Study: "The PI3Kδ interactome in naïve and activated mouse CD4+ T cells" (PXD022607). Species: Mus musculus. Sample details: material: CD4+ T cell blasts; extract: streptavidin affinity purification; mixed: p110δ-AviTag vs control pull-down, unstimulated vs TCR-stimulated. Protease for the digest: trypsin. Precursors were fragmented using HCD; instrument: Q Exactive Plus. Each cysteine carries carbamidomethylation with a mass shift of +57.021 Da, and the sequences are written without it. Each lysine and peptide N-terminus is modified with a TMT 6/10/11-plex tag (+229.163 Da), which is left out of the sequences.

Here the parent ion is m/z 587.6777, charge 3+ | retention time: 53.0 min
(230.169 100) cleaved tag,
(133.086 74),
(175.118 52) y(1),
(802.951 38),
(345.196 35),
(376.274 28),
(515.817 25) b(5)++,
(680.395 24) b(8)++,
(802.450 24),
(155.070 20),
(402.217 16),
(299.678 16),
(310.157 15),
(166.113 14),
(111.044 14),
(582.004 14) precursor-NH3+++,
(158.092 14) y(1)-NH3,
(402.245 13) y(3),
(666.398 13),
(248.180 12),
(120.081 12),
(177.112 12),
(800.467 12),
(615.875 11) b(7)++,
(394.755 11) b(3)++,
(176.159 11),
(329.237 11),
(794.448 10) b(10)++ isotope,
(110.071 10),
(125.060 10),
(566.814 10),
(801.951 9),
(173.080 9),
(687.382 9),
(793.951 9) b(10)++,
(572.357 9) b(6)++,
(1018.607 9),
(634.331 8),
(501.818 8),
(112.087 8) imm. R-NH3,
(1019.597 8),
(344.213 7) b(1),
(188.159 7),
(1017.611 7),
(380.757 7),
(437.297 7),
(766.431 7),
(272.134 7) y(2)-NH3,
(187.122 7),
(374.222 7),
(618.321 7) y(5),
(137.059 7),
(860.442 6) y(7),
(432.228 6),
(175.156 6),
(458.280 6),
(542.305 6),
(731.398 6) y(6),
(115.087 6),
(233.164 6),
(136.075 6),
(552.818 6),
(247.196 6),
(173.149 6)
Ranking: {"NSKIEISELNR": "very high"}
Modifications: only the fixed ones
Elemental formula: C70[13C]8H135N19[15N]2O24
Calculated mass: 1760.0198 Da
Precursor error: -4.8 ppm
Organism: Homo sapiens
Neutral mass: 1760.011 Da
Stretches of unproven order: S2-K3, L9-N10